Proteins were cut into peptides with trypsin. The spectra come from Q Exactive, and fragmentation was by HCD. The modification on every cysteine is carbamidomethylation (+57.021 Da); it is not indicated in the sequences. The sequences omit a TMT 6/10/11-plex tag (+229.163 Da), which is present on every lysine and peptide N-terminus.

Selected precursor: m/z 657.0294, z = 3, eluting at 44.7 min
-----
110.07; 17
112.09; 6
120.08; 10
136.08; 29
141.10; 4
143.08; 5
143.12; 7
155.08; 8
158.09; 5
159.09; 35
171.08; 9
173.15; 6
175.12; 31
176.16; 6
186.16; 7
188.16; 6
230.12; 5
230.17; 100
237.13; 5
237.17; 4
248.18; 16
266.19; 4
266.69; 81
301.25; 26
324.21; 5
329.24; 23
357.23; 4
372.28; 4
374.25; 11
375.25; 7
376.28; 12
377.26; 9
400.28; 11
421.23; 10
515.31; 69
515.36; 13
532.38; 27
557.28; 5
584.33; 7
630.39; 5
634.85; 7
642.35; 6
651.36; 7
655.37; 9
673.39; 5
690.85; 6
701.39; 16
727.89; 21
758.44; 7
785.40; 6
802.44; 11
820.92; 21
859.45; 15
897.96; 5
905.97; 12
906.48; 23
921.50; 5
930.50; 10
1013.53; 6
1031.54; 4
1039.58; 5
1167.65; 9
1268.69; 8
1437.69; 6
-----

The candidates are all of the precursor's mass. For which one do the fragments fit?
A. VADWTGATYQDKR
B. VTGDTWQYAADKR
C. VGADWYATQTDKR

A, which is VADWTGATYQDKR. The b and y ion matches total 21 for A, 8 for B and 8 for C.

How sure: 99%
Matched peaks: 175.12 y1; 532.38 y2; 266.69 y2++; 324.21 y3++; 1039.58 y6; 1167.65 y8; 584.33 y8++; 1268.69 y9; 634.85 y9++; 727.89 y10++; 785.40 y11++; 820.92 y12++; 329.24 b1; 400.28 b2; 515.31 b3; 701.39 b4; 802.44 b5; 859.45 b6; 930.50 b7; 1031.54 b8; 1437.69 b11; 158.09 y1-NH3; 515.36 y2-NH3; 630.39 y3-NH3; 758.44 y4-NH3; 921.50 y5-NH3; 1013.53 b8-H2O; 301.25 a1; 372.28 a2; 673.39 a4; 230.12 internal-TGA; 112.09 imm R-NH3; 136.08 imm Y; 159.09 imm W; 230.17 tag ion